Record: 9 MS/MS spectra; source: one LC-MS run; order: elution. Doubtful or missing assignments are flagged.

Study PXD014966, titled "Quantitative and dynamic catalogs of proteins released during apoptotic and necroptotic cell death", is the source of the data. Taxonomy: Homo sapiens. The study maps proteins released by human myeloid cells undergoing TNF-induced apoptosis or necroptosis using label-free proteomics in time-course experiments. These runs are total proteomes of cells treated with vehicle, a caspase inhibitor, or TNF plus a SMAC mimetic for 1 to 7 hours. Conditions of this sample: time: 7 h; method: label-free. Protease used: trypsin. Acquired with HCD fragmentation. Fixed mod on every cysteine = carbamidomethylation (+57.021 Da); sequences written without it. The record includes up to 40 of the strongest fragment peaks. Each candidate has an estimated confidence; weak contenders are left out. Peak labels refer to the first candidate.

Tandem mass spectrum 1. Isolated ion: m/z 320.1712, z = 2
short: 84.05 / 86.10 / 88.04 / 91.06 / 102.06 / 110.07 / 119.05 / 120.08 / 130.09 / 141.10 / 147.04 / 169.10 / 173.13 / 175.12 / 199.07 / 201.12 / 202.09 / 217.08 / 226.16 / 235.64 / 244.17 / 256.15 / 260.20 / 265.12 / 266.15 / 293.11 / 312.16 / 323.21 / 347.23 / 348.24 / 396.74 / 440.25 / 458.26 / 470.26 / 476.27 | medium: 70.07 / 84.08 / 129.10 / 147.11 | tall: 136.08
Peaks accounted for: none
Proposed sequence: unassigned

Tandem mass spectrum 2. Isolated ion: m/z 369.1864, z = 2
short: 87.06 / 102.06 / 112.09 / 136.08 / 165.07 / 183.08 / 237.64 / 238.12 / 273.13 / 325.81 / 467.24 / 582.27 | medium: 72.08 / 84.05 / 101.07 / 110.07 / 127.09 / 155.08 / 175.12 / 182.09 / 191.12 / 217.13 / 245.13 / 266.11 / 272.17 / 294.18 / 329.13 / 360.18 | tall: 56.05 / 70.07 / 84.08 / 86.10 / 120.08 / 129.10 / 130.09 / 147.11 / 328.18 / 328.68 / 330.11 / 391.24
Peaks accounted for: none
Proposed sequence: no reliable match

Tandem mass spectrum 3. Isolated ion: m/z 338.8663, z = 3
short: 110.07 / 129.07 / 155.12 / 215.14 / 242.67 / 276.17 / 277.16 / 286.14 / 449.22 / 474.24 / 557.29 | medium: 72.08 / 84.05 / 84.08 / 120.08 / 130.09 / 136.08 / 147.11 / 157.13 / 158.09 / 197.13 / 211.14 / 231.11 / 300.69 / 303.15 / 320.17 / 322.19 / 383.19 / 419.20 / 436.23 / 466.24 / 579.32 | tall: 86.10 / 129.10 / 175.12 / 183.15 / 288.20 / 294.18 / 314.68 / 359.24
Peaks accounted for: none
Proposed sequence: no confident match

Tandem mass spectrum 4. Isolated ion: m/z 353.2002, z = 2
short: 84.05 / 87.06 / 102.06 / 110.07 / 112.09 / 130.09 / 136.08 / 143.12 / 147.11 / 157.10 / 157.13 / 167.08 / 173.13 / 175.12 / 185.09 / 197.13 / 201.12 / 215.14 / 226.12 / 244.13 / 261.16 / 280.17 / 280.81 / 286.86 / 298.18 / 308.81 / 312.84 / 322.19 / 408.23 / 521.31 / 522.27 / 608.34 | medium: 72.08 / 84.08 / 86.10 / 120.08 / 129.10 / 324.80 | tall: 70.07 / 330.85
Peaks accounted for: none
Proposed sequence: unassigned

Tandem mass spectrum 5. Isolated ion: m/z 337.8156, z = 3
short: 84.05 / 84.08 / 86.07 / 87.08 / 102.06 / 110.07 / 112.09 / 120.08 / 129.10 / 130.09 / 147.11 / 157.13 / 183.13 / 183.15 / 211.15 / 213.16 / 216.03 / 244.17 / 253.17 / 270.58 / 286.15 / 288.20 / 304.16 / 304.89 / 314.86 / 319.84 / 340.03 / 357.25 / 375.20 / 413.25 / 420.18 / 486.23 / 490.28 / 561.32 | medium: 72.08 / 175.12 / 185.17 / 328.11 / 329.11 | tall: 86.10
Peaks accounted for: none
Proposed sequence: not identified

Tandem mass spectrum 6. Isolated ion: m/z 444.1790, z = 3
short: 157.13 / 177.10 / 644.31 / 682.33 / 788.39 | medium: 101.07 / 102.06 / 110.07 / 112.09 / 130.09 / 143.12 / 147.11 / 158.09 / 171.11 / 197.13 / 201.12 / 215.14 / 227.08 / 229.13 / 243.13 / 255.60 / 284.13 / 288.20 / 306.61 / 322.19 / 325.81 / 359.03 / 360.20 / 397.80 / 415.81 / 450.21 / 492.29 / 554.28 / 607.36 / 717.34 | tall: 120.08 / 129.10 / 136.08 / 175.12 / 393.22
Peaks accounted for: none
Proposed sequence: not identified

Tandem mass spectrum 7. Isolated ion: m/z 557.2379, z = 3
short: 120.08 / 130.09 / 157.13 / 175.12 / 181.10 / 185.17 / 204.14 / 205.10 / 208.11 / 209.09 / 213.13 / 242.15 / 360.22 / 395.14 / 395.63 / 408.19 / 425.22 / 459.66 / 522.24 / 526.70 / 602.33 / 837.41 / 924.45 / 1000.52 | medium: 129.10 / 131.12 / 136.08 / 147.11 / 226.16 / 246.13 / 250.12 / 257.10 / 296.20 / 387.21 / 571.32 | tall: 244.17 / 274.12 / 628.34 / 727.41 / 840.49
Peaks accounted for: none
Proposed sequence: no reliable match
Part of the spectrum fits: ICIVGPNGVGK, charge 2, m/z 557.31; its peaks: y1 147.11; y2 204.14; b2 274.12; y4 360.22; b3 387.21; y6 571.32; y7 628.34; y8 727.41; y9 840.49; y10 1000.52

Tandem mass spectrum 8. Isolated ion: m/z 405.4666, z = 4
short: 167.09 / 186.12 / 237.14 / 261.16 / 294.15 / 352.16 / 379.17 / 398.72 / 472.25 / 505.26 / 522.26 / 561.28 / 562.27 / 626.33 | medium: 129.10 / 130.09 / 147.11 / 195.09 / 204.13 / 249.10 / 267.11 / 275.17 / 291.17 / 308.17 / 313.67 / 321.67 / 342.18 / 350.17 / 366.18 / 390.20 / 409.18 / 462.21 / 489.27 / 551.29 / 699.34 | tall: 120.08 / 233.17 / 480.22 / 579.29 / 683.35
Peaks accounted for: none
Proposed sequence: no confident match

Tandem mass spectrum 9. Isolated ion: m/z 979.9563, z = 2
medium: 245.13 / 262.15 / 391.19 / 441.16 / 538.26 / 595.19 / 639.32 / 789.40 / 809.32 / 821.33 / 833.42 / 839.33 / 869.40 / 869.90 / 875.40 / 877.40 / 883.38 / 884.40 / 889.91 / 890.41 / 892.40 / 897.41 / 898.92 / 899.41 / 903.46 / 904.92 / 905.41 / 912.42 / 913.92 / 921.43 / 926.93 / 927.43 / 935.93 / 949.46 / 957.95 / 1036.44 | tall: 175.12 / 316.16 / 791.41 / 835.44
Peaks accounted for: none
Proposed sequence: not identified